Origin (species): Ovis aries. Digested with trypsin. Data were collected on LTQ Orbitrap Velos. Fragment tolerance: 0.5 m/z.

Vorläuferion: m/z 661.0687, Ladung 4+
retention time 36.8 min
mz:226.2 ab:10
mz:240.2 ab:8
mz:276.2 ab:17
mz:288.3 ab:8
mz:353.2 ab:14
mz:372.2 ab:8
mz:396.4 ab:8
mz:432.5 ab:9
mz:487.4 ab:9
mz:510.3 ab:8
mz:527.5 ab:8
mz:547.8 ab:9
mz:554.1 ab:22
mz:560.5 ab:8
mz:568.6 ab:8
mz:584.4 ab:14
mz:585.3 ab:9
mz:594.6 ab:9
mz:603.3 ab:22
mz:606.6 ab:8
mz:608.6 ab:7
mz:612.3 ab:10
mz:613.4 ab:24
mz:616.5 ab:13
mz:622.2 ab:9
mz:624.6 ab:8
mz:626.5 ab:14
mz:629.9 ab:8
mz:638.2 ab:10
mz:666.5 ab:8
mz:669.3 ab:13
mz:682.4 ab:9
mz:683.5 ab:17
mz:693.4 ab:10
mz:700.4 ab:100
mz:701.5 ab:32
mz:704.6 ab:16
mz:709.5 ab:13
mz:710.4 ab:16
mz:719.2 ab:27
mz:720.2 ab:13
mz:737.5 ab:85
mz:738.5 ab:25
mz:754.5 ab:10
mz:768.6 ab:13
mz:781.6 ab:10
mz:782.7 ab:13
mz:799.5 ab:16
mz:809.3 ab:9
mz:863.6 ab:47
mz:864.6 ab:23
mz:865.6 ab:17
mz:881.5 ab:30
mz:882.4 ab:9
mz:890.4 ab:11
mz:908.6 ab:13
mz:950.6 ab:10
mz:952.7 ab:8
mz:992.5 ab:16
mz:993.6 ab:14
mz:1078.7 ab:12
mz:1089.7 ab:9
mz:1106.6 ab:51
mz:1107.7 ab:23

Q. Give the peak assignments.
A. 700.4 [y6]; 737.5 [b6]; 1106.6 [y9]; 863.6 [y7]; 701.5 [y6 13C]; 719.2 [b12^2+]; 738.5 [b6 13C]; 613.4 [y5]; 864.6 [y7 13C]; 1107.7 [y9 13C]; 554.1 [y9^2+]; 683.5 [y6-17]; 276.2 [y2]; 992.5 [y8]; 669.3 [b11^2+]; 768.6 [b13^2+]; 432.5 [y7^2+]; 682.4 [y6-18]; 240.2 [a2]; 510.3 [b4]; 372.2 [y3-17]; 396.4 [b3]

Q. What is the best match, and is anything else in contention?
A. (pyro)-QRQNQVKDNENVVNEYSSHLEK
Confidence: 99%
Runners-up: nothing close

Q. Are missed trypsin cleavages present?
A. Cleavage did not occur after R2 and K7; the total is 2.